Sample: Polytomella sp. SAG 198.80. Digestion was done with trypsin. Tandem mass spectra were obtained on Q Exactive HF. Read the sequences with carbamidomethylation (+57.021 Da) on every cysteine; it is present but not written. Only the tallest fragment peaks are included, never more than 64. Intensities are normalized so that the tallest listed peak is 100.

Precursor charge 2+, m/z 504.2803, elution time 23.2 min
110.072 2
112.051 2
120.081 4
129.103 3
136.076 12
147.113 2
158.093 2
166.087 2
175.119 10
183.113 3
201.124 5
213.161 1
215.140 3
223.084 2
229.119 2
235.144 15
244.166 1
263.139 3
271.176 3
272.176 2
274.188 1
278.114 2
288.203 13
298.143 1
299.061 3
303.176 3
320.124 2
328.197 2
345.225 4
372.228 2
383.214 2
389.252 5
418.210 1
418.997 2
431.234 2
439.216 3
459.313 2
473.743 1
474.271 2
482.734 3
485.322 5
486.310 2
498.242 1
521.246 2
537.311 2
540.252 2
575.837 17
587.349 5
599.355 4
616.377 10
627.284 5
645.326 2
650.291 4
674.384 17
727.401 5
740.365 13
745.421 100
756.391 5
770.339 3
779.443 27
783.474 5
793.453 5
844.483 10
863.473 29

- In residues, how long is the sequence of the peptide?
  It contains 9 residues.

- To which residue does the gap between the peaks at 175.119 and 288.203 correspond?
  Delta = 113.084; match: leucine or isoleucine (L/I) (residue mass 113.084).

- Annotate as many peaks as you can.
  175.119 y1+ +R, 288.203 y2+ +L, 345.225 y3+ +G, 474.271 y4+ +E, 587.349 y5+ +L, 674.384 y6+ +S, 745.421 y7+ +A, 844.483 y8+ +V, 263.139 b2+ +YV, 158.093 y1-NH3+, 271.176 y2-NH3+, 328.197 y3-NH3+, 645.326 b6-H2O+, 235.144 a2+, 183.113 internal SL-H2O, 201.124 internal SL, 136.076 imm(Y)

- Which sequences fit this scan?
  YVASLEGLR
Confidence: secure, 99%